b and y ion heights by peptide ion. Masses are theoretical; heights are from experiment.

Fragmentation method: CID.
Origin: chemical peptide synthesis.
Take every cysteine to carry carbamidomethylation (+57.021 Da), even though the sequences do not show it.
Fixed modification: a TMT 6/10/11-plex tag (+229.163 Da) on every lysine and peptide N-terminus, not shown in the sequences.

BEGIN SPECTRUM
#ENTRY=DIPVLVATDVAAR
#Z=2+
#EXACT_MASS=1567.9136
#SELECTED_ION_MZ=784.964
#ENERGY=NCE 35
mass/charge | height | ion
--- | --- | ---
317.193 | 1 | y3+
345.197 | 54 | b1+
416.262 | 29 | y4+
458.281 | 40 | b2+
531.289 | 1 | y5+
555.334 | 3 | b3+
556.327 | 1 | y11++
632.336 | 3 | y6+
654.402 | 12 | b4+
703.373 | 11 | y7+
767.486 | 16 | b5+
802.442 | 8 | y8+
866.555 | 14 | b6+
915.526 | 9 | y9+
937.592 | 5 | b7+
1014.594 | 3 | y10+
1038.640 | 1 | b8+
1111.647 | 100 | y11+
1153.667 | 26 | b9+
1224.731 | 14 | y12+
1252.735 | 2 | b10+
1323.772 | 3 | b11+
1394.809 | 3 | b12+
END SPECTRUM

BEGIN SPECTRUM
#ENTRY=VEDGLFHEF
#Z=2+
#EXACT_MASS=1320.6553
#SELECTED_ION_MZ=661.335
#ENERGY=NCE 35
mass/charge | height | ion
--- | --- | ---
432.188 | 10 | y3+
458.281 | 2 | b2+
514.274 | 50 | b7++
573.308 | 18 | b3+
579.256 | 100 | y4+
630.330 | 3 | b4+
743.414 | 18 | b5+
749.362 | 8 | y6+
864.389 | 1 | y7+
890.482 | 55 | b6+
1027.541 | 6 | b7+
END SPECTRUM

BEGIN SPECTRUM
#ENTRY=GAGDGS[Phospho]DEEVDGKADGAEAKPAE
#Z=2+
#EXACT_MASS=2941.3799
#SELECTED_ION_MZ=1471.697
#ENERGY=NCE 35
mass/charge | height | ion
--- | --- | ---
530.277 | 39 | b4+
673.408 | 4 | y4+
744.445 | 11 | y5+
754.297 | 4 | b6+
869.324 | 8 | b7+
944.525 | 2 | y7+
973.018 | 4 | y15++
1001.547 | 100 | y8+
1037.539 | 9 | y16++
1127.409 | 3 | b9+
1207.062 | 2 | y19++
1226.478 | 11 | b10+
1264.576 | 11 | y20++
1293.086 | 4 | y21++
1314.126 | 39 | b20++
1341.505 | 62 | b11+
1398.526 | 8 | b12+
1601.890 | 84 | y12+
1716.917 | 3 | y13+
1815.985 | 2 | y14+
1826.821 | 4 | b14+
1941.848 | 22 | b15+
1945.028 | 7 | y15+
END SPECTRUM

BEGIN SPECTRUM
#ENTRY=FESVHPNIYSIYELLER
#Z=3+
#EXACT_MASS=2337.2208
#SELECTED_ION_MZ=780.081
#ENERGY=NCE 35
mass/charge | height | ion
--- | --- | ---
304.162 | 3 | y2+
330.190 | 2 | y5++
377.239 | 12 | b1+
415.224 | 15 | b5++
417.246 | 3 | y3+
463.750 | 6 | b6++
468.263 | 2 | y7++
506.281 | 12 | b2+
511.779 | 5 | y8++
520.772 | 30 | b7++
530.330 | 12 | y4+
577.314 | 55 | b8++
593.311 | 8 | y9++
593.313 | 85 | b3+
649.853 | 8 | y10++
658.845 | 21 | b9++
659.372 | 29 | y5+
692.382 | 52 | b4+
702.361 | 36 | b10++
706.875 | 12 | y11++
755.401 | 41 | y12++
758.904 | 56 | b11++
822.436 | 35 | y6+
823.930 | 20 | y13++
829.441 | 97 | b5+
840.435 | 9 | b12++
873.465 | 3 | y14++
904.956 | 11 | b13++
916.981 | 6 | y15++
926.493 | 9 | b6+
935.520 | 18 | y7+
961.498 | 8 | b14++
981.502 | 9 | y16++
1018.041 | 3 | b15++
1022.552 | 45 | y8+
1040.536 | 6 | b7+
1082.562 | 11 | b16++
1185.615 | 100 | y9+
1298.699 | 12 | y10+
1316.684 | 5 | b9+
1403.716 | 9 | b10+
1412.742 | 5 | y11+
1509.795 | 12 | y12+
END SPECTRUM

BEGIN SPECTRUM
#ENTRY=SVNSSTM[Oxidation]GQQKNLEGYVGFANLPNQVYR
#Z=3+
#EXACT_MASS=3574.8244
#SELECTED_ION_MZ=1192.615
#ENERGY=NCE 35
mass/charge | height | ion
--- | --- | ---
776.405 | 100 | y6+
889.489 | 17 | y7+
925.496 | 33 | b13++
990.017 | 100 | b14++
1003.532 | 33 | y8+
1074.569 | 50 | y9+
1100.059 | 33 | b16++
1137.541 | 33 | b9+
1149.594 | 100 | b17++
1156.123 | 33 | y18++
1178.104 | 17 | b18++
1220.153 | 50 | y19++
1221.637 | 17 | y10+
1251.639 | 33 | b19++
1278.659 | 100 | y11+
1287.157 | 33 | b20++
1312.693 | 50 | y21++
1344.179 | 33 | b21++
1377.727 | 50 | y12+
1386.210 | 17 | y22++
1400.721 | 67 | b22++
1540.791 | 17 | y13+
1580.788 | 17 | y26++
1597.812 | 100 | y14+
1619.832 | 17 | b26++
1701.364 | 33 | b27++
1726.855 | 33 | y15+
END SPECTRUM